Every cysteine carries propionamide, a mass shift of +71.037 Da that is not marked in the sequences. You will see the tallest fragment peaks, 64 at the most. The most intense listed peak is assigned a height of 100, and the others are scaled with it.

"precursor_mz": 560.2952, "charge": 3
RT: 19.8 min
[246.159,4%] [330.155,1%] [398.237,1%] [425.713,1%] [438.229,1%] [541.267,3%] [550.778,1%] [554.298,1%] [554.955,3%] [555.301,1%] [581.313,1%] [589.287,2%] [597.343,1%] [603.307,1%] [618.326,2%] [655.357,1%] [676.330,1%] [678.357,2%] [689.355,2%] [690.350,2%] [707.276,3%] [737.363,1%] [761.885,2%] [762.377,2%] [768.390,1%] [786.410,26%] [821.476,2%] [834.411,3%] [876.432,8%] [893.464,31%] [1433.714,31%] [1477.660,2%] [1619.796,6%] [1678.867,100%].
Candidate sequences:
- RPPRPSSDPAGSLDAR, probable
Molecular formula: C69H115N25O24
Mass error: +5.4 ppm
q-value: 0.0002
Taxon: Homo sapiens
Explained peaks:
| m/z | ion |
|---|---|
| 1678.87 | prec+ |
| 1433.71 | b(14)+ |
| 893.46 | b(8)+ |
| 786.41 | y(8)+ |
| 876.43 | b(8)-NH3+ |
| 246.16 | y(2)+ |
| 541.27 | int(PAGSLD) |
| 618.33 | y(6)+ |
| 761.89 | y(15)++ |
| 689.36 | y(7)+ |
| 438.23 | b(8)-H2O++ |
| 768.39 | y(8)-H2O+ |
| 603.31 | b(12)++ |
| 554.30 | prec-H2O+++ |
| 550.78 | b(11)-H2O++ |

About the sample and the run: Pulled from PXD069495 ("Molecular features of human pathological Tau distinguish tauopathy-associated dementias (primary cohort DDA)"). The sample originates from Homo sapiens. Proteins were cut into peptides with trypsin. Acquisition instrument: timsTOF Pro.